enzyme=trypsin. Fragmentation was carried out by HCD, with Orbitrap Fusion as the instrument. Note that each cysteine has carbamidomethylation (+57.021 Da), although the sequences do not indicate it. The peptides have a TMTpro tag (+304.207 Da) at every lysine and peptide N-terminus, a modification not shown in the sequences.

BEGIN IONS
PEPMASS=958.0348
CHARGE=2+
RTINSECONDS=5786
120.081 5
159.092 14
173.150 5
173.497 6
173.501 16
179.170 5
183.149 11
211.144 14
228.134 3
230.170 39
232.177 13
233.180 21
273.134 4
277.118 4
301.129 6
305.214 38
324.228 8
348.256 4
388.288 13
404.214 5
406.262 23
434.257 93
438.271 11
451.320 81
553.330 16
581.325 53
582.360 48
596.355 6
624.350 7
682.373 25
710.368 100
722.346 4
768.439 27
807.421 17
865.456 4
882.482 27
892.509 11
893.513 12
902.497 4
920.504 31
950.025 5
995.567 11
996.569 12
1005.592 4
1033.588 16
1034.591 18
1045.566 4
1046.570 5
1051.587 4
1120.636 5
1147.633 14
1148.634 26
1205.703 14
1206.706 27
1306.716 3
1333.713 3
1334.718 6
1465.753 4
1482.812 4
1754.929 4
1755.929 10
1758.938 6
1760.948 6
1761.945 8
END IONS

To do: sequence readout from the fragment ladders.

The uncharged mass of the precursor at m/z 958.0348 (2+) is 1914.055 Da.

y ladder, read from the C-terminal end, beginning with water plus a proton (19.018):
y1 451.320: +432.302 = K(+304.21)
y2 582.360: +131.040 = M
y3 768.439: +186.079 = W
y4 882.482: +114.043 = N
y5 995.567: +113.085 = L/I
y7 1205.703: +210.136 = a gap that fits L/I + P (order open)
Going from the last y ion to the whole peptide (MH+): 709.36 = a gap that this step does not resolve

Start at 1.007 (a proton) and follow the b series from the N-terminus:
b1 434.257: +433.250 = E with the terminal +304.21
b2 581.325: +147.068 = F
b3 710.368: +129.043 = E
b4 807.421: +97.053 = P
b5 920.504: +113.083 = L/I
b6 1033.588: +113.084 = L/I
b7 1147.633: +114.045 = N
b8 1333.713: +186.080 = W
How far from the last b ion to MH+ minus water? 563.34 = a gap that fits K(+304.21) + M (order open)

The matched peptide reads EFEPLLNWMK and has a calculated mass of 1914.057 Da. These steps cannot tell L from I.

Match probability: 0.99
Matched peaks: 120.081 is imm. F, 159.092 is imm. W, 183.149 is PL-28 internal, 211.144 is PL internal, 228.134 is LN internal, 273.134 is NW-28 internal, 277.118 is FE internal, 301.129 is NW internal, 305.214 is tag ion, 324.228 is PLL internal, 406.262 is a1, 434.257 is b1, 438.271 is PLLN internal, 451.320 is y1, 553.330 is a2, 581.325 is b2, 582.360 is y2, 624.350 is PLLNW internal, 682.373 is a3, 710.368 is b3, 768.439 is y3, 807.421 is b4, 865.456 is y4-17, 882.482 is y4, 892.509 is a5, 893.513 is a5 isotope, 902.497 is b5-18, 920.504 is b5, 995.567 is y5, 996.569 is y5 isotope, 1005.592 is a6, 1033.588 is b6, 1034.591 is b6 isotope, 1147.633 is b7, 1205.703 is y7, 1333.713 is b8